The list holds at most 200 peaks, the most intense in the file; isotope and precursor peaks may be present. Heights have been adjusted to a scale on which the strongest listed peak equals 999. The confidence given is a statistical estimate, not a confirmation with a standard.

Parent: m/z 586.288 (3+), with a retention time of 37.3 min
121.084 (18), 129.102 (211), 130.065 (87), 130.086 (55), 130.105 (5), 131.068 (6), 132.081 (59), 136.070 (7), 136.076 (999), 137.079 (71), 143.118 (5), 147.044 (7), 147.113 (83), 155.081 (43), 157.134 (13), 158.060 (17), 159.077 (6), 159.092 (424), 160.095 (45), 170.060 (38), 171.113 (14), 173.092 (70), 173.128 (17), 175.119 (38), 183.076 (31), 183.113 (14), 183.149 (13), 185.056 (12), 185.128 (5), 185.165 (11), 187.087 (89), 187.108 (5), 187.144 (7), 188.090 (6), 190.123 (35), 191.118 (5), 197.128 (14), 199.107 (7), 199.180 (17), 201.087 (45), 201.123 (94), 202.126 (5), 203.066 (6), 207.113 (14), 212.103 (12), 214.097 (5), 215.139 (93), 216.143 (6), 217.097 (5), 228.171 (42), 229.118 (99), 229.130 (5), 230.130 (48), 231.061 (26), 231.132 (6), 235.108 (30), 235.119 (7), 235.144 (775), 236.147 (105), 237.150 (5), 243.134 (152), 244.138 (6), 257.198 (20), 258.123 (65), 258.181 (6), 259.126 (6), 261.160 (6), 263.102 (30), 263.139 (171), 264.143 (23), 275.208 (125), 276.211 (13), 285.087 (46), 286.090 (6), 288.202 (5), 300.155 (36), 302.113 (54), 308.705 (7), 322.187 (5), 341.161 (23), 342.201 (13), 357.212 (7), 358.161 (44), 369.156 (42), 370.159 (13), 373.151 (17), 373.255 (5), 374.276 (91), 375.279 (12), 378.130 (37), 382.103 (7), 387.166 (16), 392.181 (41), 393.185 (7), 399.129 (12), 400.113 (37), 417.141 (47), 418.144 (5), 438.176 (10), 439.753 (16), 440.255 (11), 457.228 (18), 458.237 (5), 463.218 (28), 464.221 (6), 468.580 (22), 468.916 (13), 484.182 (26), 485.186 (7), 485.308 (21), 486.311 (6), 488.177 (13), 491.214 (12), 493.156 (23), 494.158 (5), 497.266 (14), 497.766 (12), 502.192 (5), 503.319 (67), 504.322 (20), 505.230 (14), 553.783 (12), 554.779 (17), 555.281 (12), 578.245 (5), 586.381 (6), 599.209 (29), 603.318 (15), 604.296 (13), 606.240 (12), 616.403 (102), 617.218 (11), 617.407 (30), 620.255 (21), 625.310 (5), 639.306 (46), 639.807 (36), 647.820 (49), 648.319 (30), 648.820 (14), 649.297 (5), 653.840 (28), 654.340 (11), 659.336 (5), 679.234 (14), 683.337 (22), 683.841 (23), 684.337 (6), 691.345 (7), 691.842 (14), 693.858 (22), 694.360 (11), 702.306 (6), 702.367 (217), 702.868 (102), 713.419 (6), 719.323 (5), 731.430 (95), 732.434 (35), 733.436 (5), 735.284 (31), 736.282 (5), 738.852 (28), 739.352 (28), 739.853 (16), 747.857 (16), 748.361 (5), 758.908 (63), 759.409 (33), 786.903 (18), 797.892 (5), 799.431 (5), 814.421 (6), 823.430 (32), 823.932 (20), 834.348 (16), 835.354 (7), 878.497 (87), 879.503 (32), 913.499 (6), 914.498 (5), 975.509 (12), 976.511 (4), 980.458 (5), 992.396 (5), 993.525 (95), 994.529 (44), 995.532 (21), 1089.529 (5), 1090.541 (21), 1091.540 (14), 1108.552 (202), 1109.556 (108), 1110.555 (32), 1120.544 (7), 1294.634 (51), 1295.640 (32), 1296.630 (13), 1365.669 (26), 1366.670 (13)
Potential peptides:
- YVEAWDDFDLEVKK, firm, 99%
Molecular formula: C82H117N17O26; Calculated mass: 1755.8356 Da; Explained intensity: 78%; Bonds covered: 12 of 13; Organism: Roseburia intestinalis; Measured neutral mass: 1755.842 Da
Fragment assignments:
129.102	y1-H2O
130.086	y1-NH3
130.105	y1-H2O M+1
136.076	Imm-Y
137.079	Imm-Y M+1
147.113	y1
159.092	Imm-W
160.095	Imm-W M+1
173.092	internal EA-CO
183.076	internal EA-H2O
201.087	internal EA
201.123	internal VE-CO
202.126	internal VE-CO M+1
203.066	internal DD-CO
215.139	internal LE-CO
216.143	internal LE-CO M+1
228.171	internal VK
229.118	internal VE
230.130	internal AW-CO
231.061	internal DD
231.132	internal AW-CO M+1
235.108	internal DF-CO
235.144	a2
236.147	a2 M+1
237.150	a2 M+2
243.134	internal LE
244.138	internal LE M+1
257.198	y2-H2O
258.123	internal AW
258.181	y2-NH3
259.126	internal AW M+1
263.102	internal DF
263.139	b2
264.143	b2 M+1
275.208	y2
276.211	y2 M+1
300.155	internal VEA
302.113	internal WD
308.705	y5^2
342.201	internal LEV
357.212	y6-H2O^2
358.161	internal DLE
369.156	internal EAW-H2O
370.159	internal EAW-H2O M+1
373.151	internal AWD
374.276	y3
375.279	y3 M+1
378.130	internal DDF
387.166	internal EAW
392.181	b3
393.185	b3 M+1
417.141	internal WDD
418.144	internal WDD M+1
439.753	y7^2
440.255	y7^2 M+1
457.228	internal DLEV
463.218	b4
464.221	b4 M+1
485.308	y4-H2O
486.311	y4-H2O M+1
488.177	internal AWDD
491.214	internal DFDL
493.156	internal DDFD
494.158	internal DDFD M+1
497.266	y8^2
497.766	y8^2 M+1
502.192	internal EAWD
503.319	y4
504.322	y4 M+1
505.230	internal FDLE
554.779	y9^2
555.281	y9^2 M+1
616.403	y5
617.407	y5 M+1
639.306	y10-NH3^2
639.807	y10-NH3^2 M+1
647.820	y10^2
648.319	y10^2 M+1
648.820	y10^2 M+2
649.297	b5
683.337	y11^2
683.841	y11^2 M+1
684.337	y11^2 M+2
713.419	y6-H2O
731.430	y6
732.434	y6 M+1
733.436	y6 M+2
738.852	y12-H2O^2
739.352	y12-H2O^2 M+1
739.853	y12-H2O^2 M+2
747.857	y12^2
748.361	y12^2 M+1
878.497	y7
879.503	y7 M+1
975.509	y8-H2O
976.511	y8-H2O M+1
993.525	y8
994.529	y8 M+1
995.532	y8 M+2
1090.541	y9-H2O
1091.540	y9-H2O M+1
1108.552	y9
1109.556	y9 M+1
1110.555	y9 M+2
1294.634	y10
1295.640	y10 M+1
1365.669	y11
1366.670	y11 M+1

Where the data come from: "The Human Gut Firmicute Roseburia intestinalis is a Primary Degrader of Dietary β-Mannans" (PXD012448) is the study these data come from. Derived from Roseburia intestinalis L1-82. Experimental condition: strain: L1-82; genome: PRJNA30005; medium: YCFA with 0.5% acetylated galactoglucomannan; time: mid-exponential phase. Protease: trypsin. Data were collected with HCD fragmentation on Q Exactive.